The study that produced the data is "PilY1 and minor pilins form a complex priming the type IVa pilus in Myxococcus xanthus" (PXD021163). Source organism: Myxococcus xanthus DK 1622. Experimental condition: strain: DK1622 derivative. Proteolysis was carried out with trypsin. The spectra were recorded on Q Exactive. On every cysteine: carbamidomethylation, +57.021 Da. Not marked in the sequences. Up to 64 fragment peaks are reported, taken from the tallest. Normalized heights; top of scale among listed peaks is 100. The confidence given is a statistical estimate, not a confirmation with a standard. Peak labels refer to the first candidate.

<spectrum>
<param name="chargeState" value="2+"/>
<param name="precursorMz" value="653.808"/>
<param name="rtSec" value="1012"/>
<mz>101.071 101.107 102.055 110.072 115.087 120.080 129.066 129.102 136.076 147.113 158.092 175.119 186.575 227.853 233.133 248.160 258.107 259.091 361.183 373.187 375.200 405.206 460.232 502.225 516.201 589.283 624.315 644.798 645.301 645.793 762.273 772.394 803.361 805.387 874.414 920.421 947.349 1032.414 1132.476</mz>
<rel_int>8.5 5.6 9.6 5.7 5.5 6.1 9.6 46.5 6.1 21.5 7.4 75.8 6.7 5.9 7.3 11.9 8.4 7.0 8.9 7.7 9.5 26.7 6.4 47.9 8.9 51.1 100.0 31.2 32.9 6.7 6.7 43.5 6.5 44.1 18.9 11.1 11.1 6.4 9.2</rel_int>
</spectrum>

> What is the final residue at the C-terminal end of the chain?
It is arginine (R).

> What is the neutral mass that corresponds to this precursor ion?
First m/z − 1.00728, then × 2: 1305.601 Da.

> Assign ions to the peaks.
y1 175.119
y10^2+ 589.283
b4 502.225
y7 805.387
prec-NH3^2+ 645.301
prec-H2O^2+ 644.798
y8 920.421
a1 102.055
y3 375.200
b10 1132.476
y1-NH3 158.092
b7 803.361

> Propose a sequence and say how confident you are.
ETRN[+0.9840]GMLEAER, probability 99%

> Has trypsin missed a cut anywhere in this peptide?
1 missed: after R3.

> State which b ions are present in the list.
b4, b7 and b10.

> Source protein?
Glucose-6-phosphate isomerase (pgi, Q1CX51), residues 183 to 193.